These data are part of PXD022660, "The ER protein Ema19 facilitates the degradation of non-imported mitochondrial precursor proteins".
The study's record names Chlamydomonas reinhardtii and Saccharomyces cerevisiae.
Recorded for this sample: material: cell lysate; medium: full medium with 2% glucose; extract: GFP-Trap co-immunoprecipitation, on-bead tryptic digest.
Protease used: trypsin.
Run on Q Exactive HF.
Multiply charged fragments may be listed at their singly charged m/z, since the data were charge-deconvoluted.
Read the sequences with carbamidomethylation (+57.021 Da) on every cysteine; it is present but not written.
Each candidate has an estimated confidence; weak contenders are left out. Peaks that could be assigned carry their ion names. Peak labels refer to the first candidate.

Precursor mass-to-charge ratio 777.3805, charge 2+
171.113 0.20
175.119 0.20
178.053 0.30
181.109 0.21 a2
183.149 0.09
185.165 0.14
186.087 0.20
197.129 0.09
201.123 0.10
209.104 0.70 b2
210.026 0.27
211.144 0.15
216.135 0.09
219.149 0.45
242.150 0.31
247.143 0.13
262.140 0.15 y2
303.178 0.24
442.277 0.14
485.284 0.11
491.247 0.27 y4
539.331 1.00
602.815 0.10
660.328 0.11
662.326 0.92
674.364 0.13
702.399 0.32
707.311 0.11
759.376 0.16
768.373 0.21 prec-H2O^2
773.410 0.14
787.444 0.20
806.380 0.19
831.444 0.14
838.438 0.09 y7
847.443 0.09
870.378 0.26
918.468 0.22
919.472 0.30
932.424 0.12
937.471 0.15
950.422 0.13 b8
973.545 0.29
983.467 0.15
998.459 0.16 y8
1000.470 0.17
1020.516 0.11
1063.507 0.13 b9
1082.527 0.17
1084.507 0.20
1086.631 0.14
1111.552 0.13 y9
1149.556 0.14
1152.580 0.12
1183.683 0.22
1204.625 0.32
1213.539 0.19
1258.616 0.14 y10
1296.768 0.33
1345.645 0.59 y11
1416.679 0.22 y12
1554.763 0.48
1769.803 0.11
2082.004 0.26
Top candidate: HASFLCSFITQDK, 0.90
Modifications: only the fixed ones
Molecular formula: C69H104N18O21S
Monoisotopic mass: 1552.7344 Da
Bonds covered: 9 of 12
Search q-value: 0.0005
Source protein: Fatty acid synthase subunit beta (FAS1, P07149)
Location: 1151-1163
Stretches of unproven order: S7-F8, T10-Q11, D12-K13